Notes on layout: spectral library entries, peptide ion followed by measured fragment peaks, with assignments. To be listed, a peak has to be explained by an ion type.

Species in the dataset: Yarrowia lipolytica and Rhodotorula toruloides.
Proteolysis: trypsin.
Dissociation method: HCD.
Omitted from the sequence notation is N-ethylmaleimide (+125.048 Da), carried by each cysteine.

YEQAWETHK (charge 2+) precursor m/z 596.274
(110.07 69) <imm H>
(130.09 74) <y1-NH3>
(136.07 1000) <imm Y>
(147.11 110) <y1>
(159.09 69) <imm W>
(200.10 52) <int(QA)>
(239.11 73) <int(TH)>
(265.12 885) <a2>
(266.16 99) <y2-H2O>
(284.17 205) <y2>
(293.11 464) <b2>
(368.16 58) <int(ETH)>
(385.22 294) <y3>
(421.17 262) <b3>
(441.22 265) <y7-H2O^2>
(441.71 371) <y7-NH3^2>
(450.22 177) <y7^2>
(492.21 81) <b4>
(496.25 90) <y4-H2O>
(505.74 249) <y8-H2O^2>
(514.26 264) <y4>
(514.75 101) <y8^2>
(587.77 78) <prec-NH3^2>
(682.33 65) <y5-H2O>
(700.35 601) <y5>
(771.38 700) <y6>
(881.43 165) <y7-H2O>
(882.42 432) <y7-NH3>
(899.44 687) <y7>
(1010.47 70) <y8-H2O>
(1028.48 256) <y8>
Match probability: 99%

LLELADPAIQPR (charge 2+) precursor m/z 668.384
(175.12 17) <y1>
(199.18 300) <a2>
(215.14 54) <int(LE-CO)>
(227.18 262) <b2>
(243.13 84) <int(LE)>
(272.17 74) <y2>
(296.16 17) <int(ELA-H2O)>
(314.17 24) <int(ELA)>
(341.21 42) <y6^2>
(356.22 308) <b3>
(398.72 28) <y7^2>
(400.23 77) <y3>
(427.26 66) <int(LELA)>
(429.20 53) <int(ELAD)>
(441.31 26) <a4>
(469.30 52) <b4>
(512.35 28) <a5>
(513.31 29) <y4>
(540.34 36) <b5>
(584.35 25) <y5>
(655.37 41) <b6>
(681.40 1000) <y6>
(796.43 391) <y7>
(867.47 395) <y8>
(980.55 269) <y9>
(1091.58 30) <y10-H2O>
(1109.59 300) <y10>
(1222.68 20) <y11>
Match probability: 99%